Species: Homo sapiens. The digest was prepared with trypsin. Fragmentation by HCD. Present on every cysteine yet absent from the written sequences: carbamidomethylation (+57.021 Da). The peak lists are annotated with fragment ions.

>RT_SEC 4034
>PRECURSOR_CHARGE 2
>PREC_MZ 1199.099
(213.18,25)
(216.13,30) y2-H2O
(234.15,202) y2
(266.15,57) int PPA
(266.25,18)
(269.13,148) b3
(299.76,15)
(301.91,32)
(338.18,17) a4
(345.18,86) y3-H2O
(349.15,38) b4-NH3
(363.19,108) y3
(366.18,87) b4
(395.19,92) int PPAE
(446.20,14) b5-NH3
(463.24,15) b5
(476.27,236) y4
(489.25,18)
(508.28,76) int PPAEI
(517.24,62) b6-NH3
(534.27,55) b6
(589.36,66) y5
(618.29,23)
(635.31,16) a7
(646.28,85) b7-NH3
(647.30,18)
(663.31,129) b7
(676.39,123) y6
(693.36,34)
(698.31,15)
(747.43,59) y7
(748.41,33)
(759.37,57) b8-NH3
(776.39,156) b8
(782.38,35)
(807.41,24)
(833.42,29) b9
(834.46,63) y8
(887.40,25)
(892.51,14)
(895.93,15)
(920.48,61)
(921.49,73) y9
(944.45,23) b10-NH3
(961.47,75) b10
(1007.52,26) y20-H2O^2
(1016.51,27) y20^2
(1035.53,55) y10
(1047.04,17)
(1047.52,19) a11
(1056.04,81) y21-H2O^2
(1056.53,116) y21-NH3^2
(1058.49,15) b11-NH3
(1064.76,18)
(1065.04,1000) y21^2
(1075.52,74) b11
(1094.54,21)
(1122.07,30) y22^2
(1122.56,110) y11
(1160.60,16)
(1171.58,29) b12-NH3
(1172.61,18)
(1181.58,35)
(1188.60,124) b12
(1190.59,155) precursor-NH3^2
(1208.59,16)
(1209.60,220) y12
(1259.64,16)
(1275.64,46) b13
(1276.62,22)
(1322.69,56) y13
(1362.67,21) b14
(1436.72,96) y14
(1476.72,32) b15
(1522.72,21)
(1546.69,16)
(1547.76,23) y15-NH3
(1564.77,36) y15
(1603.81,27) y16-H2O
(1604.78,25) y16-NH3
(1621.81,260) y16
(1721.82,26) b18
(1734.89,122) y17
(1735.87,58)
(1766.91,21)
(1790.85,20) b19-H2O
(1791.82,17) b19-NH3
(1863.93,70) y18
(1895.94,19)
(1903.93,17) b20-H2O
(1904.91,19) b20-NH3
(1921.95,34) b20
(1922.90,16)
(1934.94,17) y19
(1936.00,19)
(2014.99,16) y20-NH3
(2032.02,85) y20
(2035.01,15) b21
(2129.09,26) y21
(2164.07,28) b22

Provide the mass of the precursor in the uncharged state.
Mass (neutral) 2396.183 Da, computed as (m/z − 1.00728) × 2.

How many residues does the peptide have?
It contains 24 residues.

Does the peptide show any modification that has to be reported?
No modifications to list.

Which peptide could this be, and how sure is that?
#1 PGNPPAEIGQNISSNSSASILESK: firm

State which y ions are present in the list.
y2, y3, y4, y5, y6, y7, y8, y9, y10, y11, y12, y13, y14, y15, y16, y17, y18, y19, y20, y21 and y22.

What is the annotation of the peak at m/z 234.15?
At m/z 234.15 the ion is y2, which denotes the last 2 residues (SK), charge 1+.

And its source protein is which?
Bifunctional glutamate/proline--tRNA ligase (EPRS1, P07814), residues 801 to 824.